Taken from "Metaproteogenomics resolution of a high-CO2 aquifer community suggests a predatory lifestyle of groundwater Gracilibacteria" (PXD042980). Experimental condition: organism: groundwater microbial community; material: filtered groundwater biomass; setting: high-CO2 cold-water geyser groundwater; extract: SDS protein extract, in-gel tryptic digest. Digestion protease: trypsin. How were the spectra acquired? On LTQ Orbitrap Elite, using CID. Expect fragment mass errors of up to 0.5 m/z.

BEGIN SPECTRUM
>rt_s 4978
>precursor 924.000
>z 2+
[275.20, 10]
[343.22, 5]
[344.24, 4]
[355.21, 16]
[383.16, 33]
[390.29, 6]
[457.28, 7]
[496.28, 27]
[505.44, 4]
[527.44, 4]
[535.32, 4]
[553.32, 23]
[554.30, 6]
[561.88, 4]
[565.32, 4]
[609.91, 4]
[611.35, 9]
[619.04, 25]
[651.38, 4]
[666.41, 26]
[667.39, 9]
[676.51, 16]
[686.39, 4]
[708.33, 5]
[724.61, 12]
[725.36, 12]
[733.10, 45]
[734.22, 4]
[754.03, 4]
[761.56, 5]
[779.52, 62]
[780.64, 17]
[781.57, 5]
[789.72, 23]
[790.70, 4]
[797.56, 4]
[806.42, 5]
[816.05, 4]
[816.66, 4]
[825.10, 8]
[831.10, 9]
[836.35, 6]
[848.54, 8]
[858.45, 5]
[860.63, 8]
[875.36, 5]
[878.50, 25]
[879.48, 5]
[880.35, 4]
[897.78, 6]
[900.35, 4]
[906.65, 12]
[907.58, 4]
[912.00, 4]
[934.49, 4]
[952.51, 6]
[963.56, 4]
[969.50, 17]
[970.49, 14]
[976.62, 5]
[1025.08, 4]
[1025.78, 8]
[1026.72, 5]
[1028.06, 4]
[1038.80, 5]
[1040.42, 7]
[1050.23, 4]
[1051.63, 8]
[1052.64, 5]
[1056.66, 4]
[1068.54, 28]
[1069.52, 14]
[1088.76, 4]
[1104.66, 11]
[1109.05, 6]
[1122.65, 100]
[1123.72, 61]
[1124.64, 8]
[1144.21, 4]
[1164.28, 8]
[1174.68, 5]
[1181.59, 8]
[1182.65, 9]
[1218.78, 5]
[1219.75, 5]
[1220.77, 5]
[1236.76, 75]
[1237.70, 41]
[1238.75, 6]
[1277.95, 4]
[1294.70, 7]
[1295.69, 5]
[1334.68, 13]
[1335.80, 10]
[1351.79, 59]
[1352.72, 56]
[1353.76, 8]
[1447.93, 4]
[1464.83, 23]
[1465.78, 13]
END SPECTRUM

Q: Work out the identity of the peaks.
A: 275.20 -> y(2) +KK; 390.29 -> y(3) +D; 553.32 -> y(4) +Y; 666.41 -> y(5) +L; 779.52 -> y(6) +L; 878.50 -> y(7) +V; 1025.78 -> y(8) +F; 1122.65 -> y(9) +P; 561.88 -> y(9)^2+; 1236.76 -> y(10) +N; 619.04 -> y(10)^2+; 1351.79 -> y(11) +D; 676.51 -> y(11)^2+; 1464.83 -> y(12) +L; 733.10 -> y(12)^2+; 789.72 -> y(13)^2+ +L; 825.10 -> y(14)^2+ +A; 383.16 -> b(4); 496.28 -> b(5) +L; 611.35 -> b(6) +D; 725.36 -> b(7) +N; 969.50 -> b(9) +PF; 1068.54 -> b(10) +V; 1181.59 -> b(11) +L; 1294.70 -> b(12) +L; 535.32 -> y(4)-H2O; 761.56 -> y(6)-H2O; 860.63 -> y(7)-H2O; 1104.66 -> y(9)-H2O; 1218.78 -> y(10)-H2O; 1334.68 -> y(11)-NH3; 708.33 -> b(7)-NH3; 952.51 -> b(9)-NH3; 355.21 -> a(4); 554.30 -> y(4) iso1; 667.39 -> y(5) iso1; 780.64 -> y(6) iso1; 879.48 -> y(7) iso1; 1026.72 -> y(8) iso1; 1069.52 -> b(10) iso1; 1123.72 -> y(9) iso1; 1237.70 -> y(10) iso1; 1295.69 -> b(12) iso1; 1335.80 -> y(11)-NH3 iso1; 1352.72 -> y(11) iso1; 1465.78 -> y(12) iso1

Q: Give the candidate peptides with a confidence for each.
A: (-17.03)-QSALLDNPFVLLYDKK
Assignment confidence: 0.99
Other candidates: none in contention

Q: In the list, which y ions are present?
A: y2, y3, y4, y5, y6, y7, y8, y9, y10, y11, y12, y13 and y14.